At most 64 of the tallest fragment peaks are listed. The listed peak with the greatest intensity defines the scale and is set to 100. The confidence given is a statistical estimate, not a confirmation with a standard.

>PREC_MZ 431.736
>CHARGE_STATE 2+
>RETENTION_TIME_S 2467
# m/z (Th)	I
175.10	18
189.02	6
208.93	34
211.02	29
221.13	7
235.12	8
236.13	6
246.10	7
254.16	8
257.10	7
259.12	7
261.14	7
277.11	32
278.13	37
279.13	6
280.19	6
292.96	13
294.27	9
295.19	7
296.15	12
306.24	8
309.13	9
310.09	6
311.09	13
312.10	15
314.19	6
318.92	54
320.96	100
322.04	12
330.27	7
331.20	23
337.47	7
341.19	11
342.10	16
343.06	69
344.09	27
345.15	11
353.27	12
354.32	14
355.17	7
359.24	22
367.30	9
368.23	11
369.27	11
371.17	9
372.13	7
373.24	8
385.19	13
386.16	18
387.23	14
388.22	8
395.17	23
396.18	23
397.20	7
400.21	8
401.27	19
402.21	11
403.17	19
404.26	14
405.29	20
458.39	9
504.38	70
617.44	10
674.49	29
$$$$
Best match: GMGIVVMR
Certainty: 0.99
Not ruled out: none
Chemical formula: C36H67N11O9S2 | Protein: RNA-binding protein (TCDM_03380, V5BNY3) | Organism: Trypanosoma cruzi | Stretches of unproven order: G1-M2
Marked peaks: y1 (175.10), y2 (306.24), y3 (405.29), y4 (504.38), y5 (617.44), y6 (674.49), b2 (189.02), b3 (246.10), b4 (359.24), b5 (458.39), b4-H2O (341.19)

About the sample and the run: Sampled organism(s): Trypanosoma cruzi Dm28c. Conditions of this sample: strain: Dm28c; treatment: pull-down bait TceIF4AIII. Proteins were digested with trypsin. Run on LTQ Orbitrap XL ETD. The fragment scans are low resolution (about ±0.5 m/z).